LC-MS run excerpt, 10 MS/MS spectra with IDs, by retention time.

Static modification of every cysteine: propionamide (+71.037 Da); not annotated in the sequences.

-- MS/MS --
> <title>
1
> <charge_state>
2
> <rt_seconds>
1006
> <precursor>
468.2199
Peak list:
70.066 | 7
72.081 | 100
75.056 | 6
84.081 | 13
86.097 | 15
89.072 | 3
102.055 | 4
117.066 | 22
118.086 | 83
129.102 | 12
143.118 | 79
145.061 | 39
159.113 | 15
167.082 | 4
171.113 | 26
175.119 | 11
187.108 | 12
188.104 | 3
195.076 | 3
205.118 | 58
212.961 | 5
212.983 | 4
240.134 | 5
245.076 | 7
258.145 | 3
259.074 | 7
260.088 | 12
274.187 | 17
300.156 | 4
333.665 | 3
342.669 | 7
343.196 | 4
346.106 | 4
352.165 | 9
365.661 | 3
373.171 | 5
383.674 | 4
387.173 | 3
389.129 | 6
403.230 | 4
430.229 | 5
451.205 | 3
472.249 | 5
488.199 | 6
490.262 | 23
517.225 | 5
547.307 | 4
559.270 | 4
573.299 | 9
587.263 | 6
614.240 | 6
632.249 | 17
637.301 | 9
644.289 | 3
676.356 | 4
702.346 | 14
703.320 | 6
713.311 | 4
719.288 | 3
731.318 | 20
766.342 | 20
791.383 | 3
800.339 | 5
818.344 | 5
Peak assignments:
mz,ion
72.081,V immonium
84.081,K-NH3 immonium
102.055,E immonium
117.066,a(2)
118.086,y(1)
145.061,b(2)
187.108,y(2)-H2O
205.118,y(2)
240.134,internal EK-H2O
245.076,internal DE
258.145,internal EK
260.088,b(3)
343.196,internal KDV
373.171,internal DEK
389.129,b(4)
430.229,internal KDVS
488.199,internal DEKD
517.225,b(5)
547.307,y(5)
614.240,b(6)-H2O
632.249,b(6)
676.356,y(6)
703.320,a(7)
713.311,b(7)-H2O
731.318,b(7)
791.383,y(7)
800.339,b(8)-H2O
818.344,b(8)
Peptide call: SGDEKDVSV - very high
Chemical formula: C37H62N10O18
Share of listed intensity explained: 56%
Bonds covered: 7 of 8
Protein match: Hsp90 co-chaperone Cdc37 (CDC37, Q5EAC6)
Probable co-eluting peptide: GIEM(ox)SEVR, 2+, precursor 468.73. Ions: b(2) 171.113, y(1) 175.119, y(2) 274.187, b(3) 300.156, y(3) 403.230, y(4) 490.262, y(5) 637.301, y(6) 766.342

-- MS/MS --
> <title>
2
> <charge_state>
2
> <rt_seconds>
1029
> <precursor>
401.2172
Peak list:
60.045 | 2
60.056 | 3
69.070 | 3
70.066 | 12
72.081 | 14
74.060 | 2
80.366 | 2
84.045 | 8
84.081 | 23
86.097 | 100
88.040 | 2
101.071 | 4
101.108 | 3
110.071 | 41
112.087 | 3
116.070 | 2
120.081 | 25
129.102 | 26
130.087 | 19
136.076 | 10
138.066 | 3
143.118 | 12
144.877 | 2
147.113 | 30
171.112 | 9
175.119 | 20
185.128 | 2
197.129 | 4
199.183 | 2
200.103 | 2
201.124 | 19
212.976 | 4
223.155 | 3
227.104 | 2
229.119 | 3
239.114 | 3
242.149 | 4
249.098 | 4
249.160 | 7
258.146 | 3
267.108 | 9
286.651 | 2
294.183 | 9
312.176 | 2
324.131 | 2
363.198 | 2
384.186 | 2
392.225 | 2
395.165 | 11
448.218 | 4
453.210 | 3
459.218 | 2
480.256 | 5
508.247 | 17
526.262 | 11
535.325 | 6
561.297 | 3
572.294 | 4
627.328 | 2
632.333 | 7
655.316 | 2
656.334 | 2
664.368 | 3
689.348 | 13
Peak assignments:
mz,ion
84.045,E-H2O immonium
84.081,K-NH3 immonium
86.097,L/I immonium
101.108,K immonium
110.071,H immonium
120.081,F immonium
129.102,y(1)-H2O
130.087,y(1)-NH3
147.113,y(1)
185.128,internal AL
239.114,a(2)
242.149,internal GAL
249.098,b(2)-H2O
267.108,b(2)
294.183,y(2)
324.131,b(3)
395.165,b(4)
480.256,a(5)
508.247,b(5)
535.325,y(5)
627.328,a(6)
655.316,b(6)
664.368,y(6)
Peptide call: HEGALFK - very high
Chemical formula: C37H56N10O10
Share of listed intensity explained: 62%
Bonds covered: 6 of 6
Protein match: Angiotensin-converting enzyme 2 (ACE2, Q58DD0)

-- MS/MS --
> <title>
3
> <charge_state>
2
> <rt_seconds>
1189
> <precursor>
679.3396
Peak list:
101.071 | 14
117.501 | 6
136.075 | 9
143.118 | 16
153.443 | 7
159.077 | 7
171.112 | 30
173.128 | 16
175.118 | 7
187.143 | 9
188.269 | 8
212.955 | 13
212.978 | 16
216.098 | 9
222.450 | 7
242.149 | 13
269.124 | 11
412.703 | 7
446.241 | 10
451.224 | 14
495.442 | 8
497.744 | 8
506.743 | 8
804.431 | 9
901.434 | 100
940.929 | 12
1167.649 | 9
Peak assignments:
mz,ion
101.071,Q immonium
143.118,a(2)
159.077,internal AS
171.112,b(2)
175.118,y(1)
216.098,internal SQ
242.149,b(3)
451.224,y(9)++
506.743,y(10)-NH3++
901.434,y(9)
Peptide call: AVASQPGSVDAAER - high
Chemical formula: C55H92N18O22
Share of listed intensity explained: 57%
Bonds covered: 4 of 13
Protein match: 4'-phosphopantetheine phosphatase (PANK4, F1MLD0)

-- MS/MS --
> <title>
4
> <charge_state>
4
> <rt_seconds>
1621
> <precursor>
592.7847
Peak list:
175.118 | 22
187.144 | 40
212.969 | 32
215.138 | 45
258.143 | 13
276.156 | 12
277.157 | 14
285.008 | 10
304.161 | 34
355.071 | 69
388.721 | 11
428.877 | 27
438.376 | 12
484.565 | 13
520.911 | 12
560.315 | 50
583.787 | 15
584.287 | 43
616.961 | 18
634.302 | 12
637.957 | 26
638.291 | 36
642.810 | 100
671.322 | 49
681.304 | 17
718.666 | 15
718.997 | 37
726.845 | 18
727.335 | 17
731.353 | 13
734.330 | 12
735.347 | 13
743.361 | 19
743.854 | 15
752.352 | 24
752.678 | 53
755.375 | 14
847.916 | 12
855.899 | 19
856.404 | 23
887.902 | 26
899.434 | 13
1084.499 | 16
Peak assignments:
mz,ion
175.118,y(1)
187.144,a(2)
215.138,b(2)
304.161,y(2)
428.877,y(11)+++
634.302,y(11)-NH3++
637.957,y(17)+++
638.291,y(17)+++ isotope
642.810,y(11)++
671.322,y(12)++
718.666,y(19)+++
718.997,y(19)+++ isotope
726.845,y(13)-NH3++
735.347,y(13)++
752.352,y(20)+++
855.899,y(16)-CH4SO++
856.404,y(16)-CH4SO++ isotope
887.902,y(16)++
899.434,b(8)
1084.499,b(10)
Peptide call: LTLEHGTM(ox)QGPPTEAERAEER - high
Chemical formula: C97H158N30O37S
Share of listed intensity explained: 55%
Bonds covered: 9 of 20
Protein match: Gamma-tubulin complex component (TUBGCP2, A0ABI0NKK4)

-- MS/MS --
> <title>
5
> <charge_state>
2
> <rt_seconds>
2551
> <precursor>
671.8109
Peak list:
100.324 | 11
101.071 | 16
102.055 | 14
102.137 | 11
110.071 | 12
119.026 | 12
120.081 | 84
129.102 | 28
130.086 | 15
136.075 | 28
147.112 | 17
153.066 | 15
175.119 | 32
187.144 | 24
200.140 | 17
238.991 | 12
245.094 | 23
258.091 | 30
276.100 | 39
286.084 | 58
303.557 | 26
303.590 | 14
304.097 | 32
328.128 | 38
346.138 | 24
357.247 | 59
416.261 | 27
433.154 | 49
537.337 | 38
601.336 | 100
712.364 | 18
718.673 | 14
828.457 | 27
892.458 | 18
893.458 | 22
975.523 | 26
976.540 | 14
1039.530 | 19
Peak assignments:
mz,ion
101.071,Q immonium
102.055,a(1)
120.081,F immonium
129.102,y(1)-H2O
130.086,y(1)-NH3
136.075,Y immonium
147.112,y(1)
245.094,internal PM(ox)
276.100,a(2)
286.084,b(2)-H2O
304.097,b(2)
357.247,y(3)
433.154,b(3)-H2O
537.337,y(5)-CH4SO
601.336,y(5)
712.364,y(6)-NH3
828.457,y(7)-CH4SO
892.458,y(7)
975.523,y(8)-CH4SO
1039.530,y(8)
Peptide call: ECFYQPM(ox)PLK - very high
Chemical formula: C61H91N13O17S2
Share of listed intensity explained: 67%
Bonds covered: 5 of 9
Protein match: Transmembrane emp24 domain-containing protein 5 (TMED5, Q2KJ84)

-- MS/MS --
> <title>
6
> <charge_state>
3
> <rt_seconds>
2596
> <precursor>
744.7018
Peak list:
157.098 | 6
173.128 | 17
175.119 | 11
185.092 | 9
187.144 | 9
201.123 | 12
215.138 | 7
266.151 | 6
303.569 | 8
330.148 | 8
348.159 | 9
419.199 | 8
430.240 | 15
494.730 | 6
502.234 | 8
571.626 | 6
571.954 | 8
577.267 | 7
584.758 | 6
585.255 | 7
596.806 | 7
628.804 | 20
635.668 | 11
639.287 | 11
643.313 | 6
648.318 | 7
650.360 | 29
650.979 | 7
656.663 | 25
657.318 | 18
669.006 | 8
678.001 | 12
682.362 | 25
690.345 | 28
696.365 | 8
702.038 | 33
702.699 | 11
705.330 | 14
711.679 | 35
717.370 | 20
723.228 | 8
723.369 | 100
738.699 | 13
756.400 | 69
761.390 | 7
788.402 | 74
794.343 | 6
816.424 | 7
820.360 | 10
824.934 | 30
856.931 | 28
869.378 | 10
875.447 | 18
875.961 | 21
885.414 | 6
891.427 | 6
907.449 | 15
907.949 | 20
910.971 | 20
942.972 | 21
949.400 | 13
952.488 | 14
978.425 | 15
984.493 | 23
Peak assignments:
mz,ion
173.128,a(2)
175.119,y(1)
201.123,b(2)
330.148,b(3)-H2O
348.159,b(3)
419.199,b(4)
502.234,b(5)-H2O
639.287,b(6)-H2O
650.360,y(12)-CH4SO++
682.362,y(12)++
711.679,y(19)+++
723.369,precursor-CH4SO+++
738.699,precursor-H2O+++
756.400,y(14)-CH4SO++
761.390,y(7)
788.402,y(14)++
824.934,y(15)-CH4SO++
856.931,y(15)++
869.378,b(8)
907.449,y(16)++
907.949,y(16)++ isotope
910.971,y(17)-CH4SO++
942.972,y(17)++
Peptide call: VTM(ox)ATHPDGFRLEGPLATM(ox)R - high
Chemical formula: C95H154N28O30S2
Share of listed intensity explained: 55%
Bonds covered: 9 of 19
Protein match: Aspartate dehydrogenase domain-containing protein (ASPDH, A0AAA9RUK0)
Probable co-eluting peptide: SPWSNKYDPPLEDGAM(ox)PSAR, 3+, precursor 745.34. Ions: b(2) 185.092, y(4) 430.240, y(7) 705.330, y(8) 820.360, y(9) 949.400, b(8) 978.425

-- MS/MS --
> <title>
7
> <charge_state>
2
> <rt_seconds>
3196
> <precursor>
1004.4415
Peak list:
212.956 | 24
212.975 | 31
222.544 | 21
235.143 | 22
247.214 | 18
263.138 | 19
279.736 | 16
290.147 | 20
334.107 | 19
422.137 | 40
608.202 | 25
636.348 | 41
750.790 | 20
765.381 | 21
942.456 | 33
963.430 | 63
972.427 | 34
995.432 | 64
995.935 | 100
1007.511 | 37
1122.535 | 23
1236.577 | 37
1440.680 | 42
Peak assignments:
mz,ion
290.147,y(2)
334.107,internal M(ox)EG
422.137,b(3)-NH3
608.202,b(5)-NH3
636.348,y(5)
765.381,y(6)
995.432,precursor-H2O++
995.935,precursor-NH3++
1007.511,y(8)
1122.535,y(9)
1236.577,y(10)
1440.680,y(12)
Peptide call: QYM(ox)EGFNDELEAFKDR - high
Chemical formula: C87H126N22O31S
Share of listed intensity explained: 61%
Bonds covered: 7 of 15
Protein match: Hsp90 co-chaperone Cdc37 (CDC37, Q5EAC6)

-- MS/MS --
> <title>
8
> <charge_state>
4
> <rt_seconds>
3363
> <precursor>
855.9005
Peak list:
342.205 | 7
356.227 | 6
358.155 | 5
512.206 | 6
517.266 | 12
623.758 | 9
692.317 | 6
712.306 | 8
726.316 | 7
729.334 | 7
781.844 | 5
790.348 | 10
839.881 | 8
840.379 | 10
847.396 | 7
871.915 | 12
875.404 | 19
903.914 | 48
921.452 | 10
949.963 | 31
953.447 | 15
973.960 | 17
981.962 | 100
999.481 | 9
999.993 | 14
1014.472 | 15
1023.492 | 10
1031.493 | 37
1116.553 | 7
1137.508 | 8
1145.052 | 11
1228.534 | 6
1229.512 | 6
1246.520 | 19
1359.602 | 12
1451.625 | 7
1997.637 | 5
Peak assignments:
mz,ion
358.155,b(4)
517.266,y(4)
712.306,b(8)-NH3
726.316,y(12)++
729.334,b(8)
781.844,y(13)-NH3++
790.348,y(13)++
871.915,y(16)-CH4SO++
875.404,y(15)++
903.914,y(16)++
921.452,y(17)-CH4SO++
949.963,y(18)-CH4SO++
953.447,y(17)++
981.962,y(18)++
1031.493,y(19)++
1116.553,y(21)++
1145.052,y(22)++
1229.512,b(15)-NH3
1246.520,b(15)
1359.602,b(16)
1451.625,y(12)
Peptide call: GGWGSGNLGAGM(ox)AGGLVGVGGIQGEKETM(ox)QDLNDR - high
Chemical formula: C140H226N44O52S2
Share of listed intensity explained: 73%
Bonds covered: 13 of 34
Protein match: KRT18 protein (KRT18, A6H7D3)

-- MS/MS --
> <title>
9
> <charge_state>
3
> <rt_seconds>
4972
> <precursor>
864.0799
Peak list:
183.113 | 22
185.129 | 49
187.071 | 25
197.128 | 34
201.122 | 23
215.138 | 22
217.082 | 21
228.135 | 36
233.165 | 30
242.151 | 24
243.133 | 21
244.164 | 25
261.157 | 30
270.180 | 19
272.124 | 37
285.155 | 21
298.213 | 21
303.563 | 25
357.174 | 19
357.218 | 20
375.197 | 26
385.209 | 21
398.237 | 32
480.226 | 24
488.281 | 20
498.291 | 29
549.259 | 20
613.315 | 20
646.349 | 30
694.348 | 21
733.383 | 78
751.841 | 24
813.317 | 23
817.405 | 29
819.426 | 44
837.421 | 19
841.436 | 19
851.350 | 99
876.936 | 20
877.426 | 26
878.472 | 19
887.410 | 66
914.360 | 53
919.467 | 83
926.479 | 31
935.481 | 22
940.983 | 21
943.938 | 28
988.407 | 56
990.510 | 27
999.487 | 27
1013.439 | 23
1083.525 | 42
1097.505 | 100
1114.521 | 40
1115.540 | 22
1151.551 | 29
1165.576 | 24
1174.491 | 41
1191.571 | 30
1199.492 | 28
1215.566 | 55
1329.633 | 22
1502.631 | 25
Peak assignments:
mz,ion
261.157,y(2)
272.124,b(3)
375.197,y(3)
385.209,b(4)
488.281,y(4)
498.291,b(5)
613.315,b(6)
646.349,y(6)
733.383,y(7)
751.841,y(13)-NH3++
919.467,y(8)
1151.551,y(20)-NH3++
Peptide call: VGDIIDISEEVEEGWWSGTLNNK - high
Chemical formula: C114H172N28O41
Share of listed intensity explained: 21%
Bonds covered: 10 of 22
Protein match: CD2 associated protein (CD2AP, A0A3Q1ME19)

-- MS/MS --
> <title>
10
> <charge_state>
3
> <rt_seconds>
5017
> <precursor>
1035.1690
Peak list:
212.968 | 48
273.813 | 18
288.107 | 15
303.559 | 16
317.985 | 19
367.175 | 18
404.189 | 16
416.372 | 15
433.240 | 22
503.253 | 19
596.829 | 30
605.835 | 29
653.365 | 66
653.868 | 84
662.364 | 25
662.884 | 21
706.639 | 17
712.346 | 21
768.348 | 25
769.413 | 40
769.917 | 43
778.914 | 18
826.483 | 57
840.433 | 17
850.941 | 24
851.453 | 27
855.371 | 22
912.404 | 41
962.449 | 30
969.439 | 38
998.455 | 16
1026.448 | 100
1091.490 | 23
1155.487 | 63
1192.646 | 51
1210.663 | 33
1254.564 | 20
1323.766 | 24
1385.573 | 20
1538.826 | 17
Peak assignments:
mz,ion
433.240,y(4)
768.348,y(7)
826.483,b(9)
855.371,y(8)
912.404,y(9)
962.449,y(11)-CH4SO
969.439,y(10)
1026.448,y(11)
1091.490,y(12)-CH4SO
1155.487,y(12)
1192.646,b(12)-H2O
1210.663,b(12)
1254.564,y(13)
1323.766,b(13)
Peptide call: VPLIGFAGAPWTLMTYMVEGGGSSTM(ox)SQAK - high
Chemical formula: C138H215N33O42S3
Share of listed intensity explained: 44%
Bonds covered: 11 of 29
Protein match: Uroporphyrinogen decarboxylase (UROD, A0AAA9RWR1)

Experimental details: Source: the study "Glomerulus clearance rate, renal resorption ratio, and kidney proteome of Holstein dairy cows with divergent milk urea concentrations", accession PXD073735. Organism of origin: Bos taurus. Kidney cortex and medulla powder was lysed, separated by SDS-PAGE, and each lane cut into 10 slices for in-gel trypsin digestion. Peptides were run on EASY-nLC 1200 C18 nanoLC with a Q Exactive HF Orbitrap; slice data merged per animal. Sample details: strain: German Holstein; material: kidney cortex and medulla; medium: total mixed ration, 15% crude protein. Proteins were cut into peptides with trypsin. The peptides were measured on Q Exactive HF.